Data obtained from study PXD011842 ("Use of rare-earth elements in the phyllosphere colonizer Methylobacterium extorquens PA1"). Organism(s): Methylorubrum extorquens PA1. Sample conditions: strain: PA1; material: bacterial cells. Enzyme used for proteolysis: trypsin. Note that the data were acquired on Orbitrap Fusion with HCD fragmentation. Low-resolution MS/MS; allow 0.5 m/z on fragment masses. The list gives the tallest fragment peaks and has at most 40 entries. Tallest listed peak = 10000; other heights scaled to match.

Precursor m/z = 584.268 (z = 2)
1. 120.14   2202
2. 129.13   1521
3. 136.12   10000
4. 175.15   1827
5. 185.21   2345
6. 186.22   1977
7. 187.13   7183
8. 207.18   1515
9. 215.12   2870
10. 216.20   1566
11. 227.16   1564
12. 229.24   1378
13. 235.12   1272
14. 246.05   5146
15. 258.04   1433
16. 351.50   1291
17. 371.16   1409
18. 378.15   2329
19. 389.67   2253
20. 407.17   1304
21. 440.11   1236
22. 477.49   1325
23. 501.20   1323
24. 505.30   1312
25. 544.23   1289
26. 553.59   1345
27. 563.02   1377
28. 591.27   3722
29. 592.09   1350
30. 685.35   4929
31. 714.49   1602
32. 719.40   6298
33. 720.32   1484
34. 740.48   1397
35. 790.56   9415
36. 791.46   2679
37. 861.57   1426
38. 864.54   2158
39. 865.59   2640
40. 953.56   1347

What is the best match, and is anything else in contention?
{"DVYAQETDAR": 0.99}

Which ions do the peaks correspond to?
175.15 -> y1; 246.05 -> y2; 591.27 -> y5; 719.40 -> y6; 790.56 -> y7; 953.56 -> y8; 477.49 -> y8^2; 215.12 -> b2; 378.15 -> b3; 229.24 -> y2-NH3; 187.13 -> a2; 136.12 -> imm. Y; 592.09 -> y5 13C; 720.32 -> y6 13C; 791.46 -> y7 13C

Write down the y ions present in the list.
y1, y2, y5, y6, y7 and y8.

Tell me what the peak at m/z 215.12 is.
m/z 215.12 is labelled b2, which refers to the first 2 residues (DV), charge 1+.

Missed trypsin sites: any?
Count: 0.